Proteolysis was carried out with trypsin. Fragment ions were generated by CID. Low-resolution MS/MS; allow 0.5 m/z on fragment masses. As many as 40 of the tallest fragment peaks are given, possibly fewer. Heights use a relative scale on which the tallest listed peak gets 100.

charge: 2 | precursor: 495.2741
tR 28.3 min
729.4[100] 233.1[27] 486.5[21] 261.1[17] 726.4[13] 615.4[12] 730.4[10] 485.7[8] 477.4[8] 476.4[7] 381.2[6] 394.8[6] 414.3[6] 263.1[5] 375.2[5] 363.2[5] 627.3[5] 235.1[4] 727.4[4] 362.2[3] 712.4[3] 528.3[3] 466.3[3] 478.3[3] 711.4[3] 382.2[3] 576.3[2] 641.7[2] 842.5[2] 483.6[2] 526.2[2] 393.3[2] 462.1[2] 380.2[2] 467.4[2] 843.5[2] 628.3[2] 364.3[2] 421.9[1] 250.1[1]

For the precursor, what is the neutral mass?
988.534 Da, where the mass equals 2 times (m/z − 1.00728).

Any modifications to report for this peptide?
The answer is no.

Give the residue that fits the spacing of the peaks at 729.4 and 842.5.
The match is leucine or isoleucine (L/I): gap 113.1, residue mass 113.1.

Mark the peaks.
233.1: a2+
261.1: b2+
375.2: b3+
414.3: y4+
486.5: prec-H2O++
528.3: y5+
576.3: b5+
615.4: y6+
711.4: y7-H2O+
729.4: y7+
730.4: b7+
842.5: y8+

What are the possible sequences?
1) FINSNPGLK | confident, 99%

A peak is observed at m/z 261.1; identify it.
What appears at m/z 261.1 is b2+, namely the first 2 residues (FI), charge 1+.

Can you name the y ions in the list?
y4, y5, y6, y7 and y8.

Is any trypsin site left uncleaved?
There are none.